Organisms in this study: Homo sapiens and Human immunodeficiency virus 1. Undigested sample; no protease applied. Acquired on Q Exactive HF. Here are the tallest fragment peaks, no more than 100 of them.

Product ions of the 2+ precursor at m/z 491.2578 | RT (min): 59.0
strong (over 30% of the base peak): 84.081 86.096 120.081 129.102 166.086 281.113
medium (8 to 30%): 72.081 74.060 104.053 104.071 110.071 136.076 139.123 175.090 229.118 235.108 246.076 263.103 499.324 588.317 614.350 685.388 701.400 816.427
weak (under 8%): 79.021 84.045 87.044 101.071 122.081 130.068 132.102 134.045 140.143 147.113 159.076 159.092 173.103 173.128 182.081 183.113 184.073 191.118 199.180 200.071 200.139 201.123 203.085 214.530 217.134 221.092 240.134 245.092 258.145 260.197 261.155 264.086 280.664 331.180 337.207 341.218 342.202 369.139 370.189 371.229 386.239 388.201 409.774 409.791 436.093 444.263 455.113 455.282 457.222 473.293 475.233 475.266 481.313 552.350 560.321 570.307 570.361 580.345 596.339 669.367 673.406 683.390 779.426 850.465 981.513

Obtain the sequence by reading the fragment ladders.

Given a precursor m/z of 491.2578 and a charge of 2+, the neutral mass equals 980.501 Da.

Reading from the C-terminal end, the y series starts at water plus a proton (19.018):
y1 166.086: +147.068 = F
y2 281.113: +115.027 = D
y(n) 779.426: +498.313 = a gap that this step does not resolve
y(n) 850.465: +71.039 = A
From the last y ion to the whole peptide (MH+): 131.04 = M

b ions read from the N-terminal end; the starting point is a proton (1.007):
b2 203.085: +202.078 = possibly A + M, or C + V, or D + S, or T + T (order not shown)
b3 331.180: +128.095 = K
b4 388.201: +57.021 = G
b5 475.233: +87.032 = S
b6 588.317: +113.084 = L/I
b7 701.400: +113.083 = L/I
b8 816.427: +115.027 = D
Subtracting water and the last b ion from MH+: 147.07 = F

The peptide MAKGSLLDF is the match, with a theoretical mass of 980.500 Da. The masses do not tell L from I, so that choice is not read from the ladders.

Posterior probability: 99%
Peaks accounted for: 84.08 imm. K-NH3 | 86.10 imm. L/I | 104.05 imm. M | 120.08 imm. F | 166.09 y1 | 173.13 int SL-CO | 175.09 a2 | 183.11 int SL-H2O | 200.14 int AK | 201.12 int SL | 203.09 b2 | 229.12 int LD | 240.13 int GSL-H2O | 258.15 int GSL | 263.10 y2-H2O | 281.11 y2 | 331.18 b3 | 342.20 b7-H2O++ | 370.19 b4-H2O | 371.23 int GSLL | 386.24 int KGSL | 388.20 b4 | 457.22 b5-H2O | 475.23 b5 | 560.32 a6 | 570.31 b6-H2O | 588.32 b6 | 673.41 a7 | 683.39 b7-H2O | 701.40 b7 | 779.43 y7 | 816.43 b8 | 850.47 y8 | 981.51 p